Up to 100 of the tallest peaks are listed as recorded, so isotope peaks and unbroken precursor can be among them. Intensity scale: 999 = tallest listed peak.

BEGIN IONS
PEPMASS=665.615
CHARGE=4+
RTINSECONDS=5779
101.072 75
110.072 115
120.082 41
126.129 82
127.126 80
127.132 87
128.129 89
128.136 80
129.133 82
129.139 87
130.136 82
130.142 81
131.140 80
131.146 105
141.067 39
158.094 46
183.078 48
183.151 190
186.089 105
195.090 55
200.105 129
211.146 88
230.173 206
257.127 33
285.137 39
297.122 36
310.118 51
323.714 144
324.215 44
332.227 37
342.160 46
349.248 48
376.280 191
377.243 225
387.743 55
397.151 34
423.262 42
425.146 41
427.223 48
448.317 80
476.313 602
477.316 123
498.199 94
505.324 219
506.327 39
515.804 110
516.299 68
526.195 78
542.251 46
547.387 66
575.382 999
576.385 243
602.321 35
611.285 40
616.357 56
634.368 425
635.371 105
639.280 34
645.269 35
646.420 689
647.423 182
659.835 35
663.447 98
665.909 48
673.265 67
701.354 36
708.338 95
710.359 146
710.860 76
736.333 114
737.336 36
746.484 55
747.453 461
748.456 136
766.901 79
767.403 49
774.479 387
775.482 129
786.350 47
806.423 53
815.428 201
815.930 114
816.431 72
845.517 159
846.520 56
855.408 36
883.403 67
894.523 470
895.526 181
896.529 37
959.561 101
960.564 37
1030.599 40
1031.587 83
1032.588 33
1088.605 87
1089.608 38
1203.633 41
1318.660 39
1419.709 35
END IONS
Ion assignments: 575.382 (b3+) | 646.420 (b4+) | 476.313 (b2+) | 894.523 (y5+) | 747.453 (y4+) | 634.368 (y3+) | 774.479 (b5+) | 576.385 (b3+ isotope) | 377.243 (b1+) | 505.324 (y2+) | 230.173 (whole tag) | 815.428 (y12++) | 376.280 (y1+) | 183.151 (internal PL-CO) | 647.423 (b4+ isotope) | 895.526 (y5+ isotope) | 845.517 (b6+) | 710.359 (y10++) | 748.456 (y4+ isotope) | 200.105 (internal AQ) | 775.482 (b5+ isotope) | 477.316 (b2+ isotope) | 110.072 (H immonium) | 815.930 (y12++ isotope) | 131.146 (reporter) | 186.089 (internal AN) | 635.371 (y3+ isotope) | 959.561 (b7+) | 128.129 (reporter) | 211.146 (internal PL) | 1088.605 (y7+) | 127.132 (reporter) | 129.139 (reporter) | 1031.587 (y6+) | 130.136 (reporter) | 129.133 (reporter) | 126.129 (reporter) | 130.142 (reporter) | 127.126 (reporter) | 128.136 (reporter) | 448.317 (a2+) | 131.140 (reporter) | 766.901 (y11++) | 710.860 (y10++ isotope) | 101.072 (Q immonium) | 816.431 (y12++ 2nd isotope) | 547.387 (a3+) | 846.520 (b6+ isotope) | 616.357 (y3-H2O+) | 746.484 (a5+) | 195.090 (internal GH) | 806.423 (y12-H2O++) | 310.118 (internal DGH) | 767.403 (y11++ isotope) | 349.248 (a1+) | 427.223 (internal PLTD) | 158.094 (internal AN-CO) | 542.251 (internal PLTDD) | 342.160 (internal GHF) | 120.082 (F immonium) | 425.146 (internal DDGH) | 1203.633 (y8+) | 1030.599 (b8+) | 1318.660 (y9+) | 506.327 (y2+ isotope) | 285.137 (internal HF) | 1089.608 (y7+ isotope) | 960.564 (b7+ isotope) | 896.529 (y5+ 2nd isotope) | 701.354 (y10-H2O++) | 659.835 (y9++) | 1419.709 (y10+) | 602.321 (y8++) | 1032.588 (y6+ isotope) | 257.127 (internal ANA)
Call: [+229.1629]-FVVAQANAPLTDDGHFIEEK[+229.1629] - 99%
Theoretical neutral mass: 2658.4059 Da
Share of listed intensity explained: 87%
Cleavages seen: 19 of 19
Observed mass: 2658.431 Da

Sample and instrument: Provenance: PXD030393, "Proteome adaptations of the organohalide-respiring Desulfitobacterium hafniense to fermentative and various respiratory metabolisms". Organism(s): Desulfitobacterium hafniense DCB-2. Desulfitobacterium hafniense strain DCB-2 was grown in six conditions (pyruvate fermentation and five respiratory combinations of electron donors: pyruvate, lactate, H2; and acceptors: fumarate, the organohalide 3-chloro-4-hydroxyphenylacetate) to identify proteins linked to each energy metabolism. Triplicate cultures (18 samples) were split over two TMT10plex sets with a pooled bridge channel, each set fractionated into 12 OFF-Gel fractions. The sample: strain: DCB-2; material: cells; extract: OFF-Gel peptide fraction; fraction: 01. The digest was prepared with trypsin. Fragmentation: HCD; instrument: Orbitrap Fusion Lumos.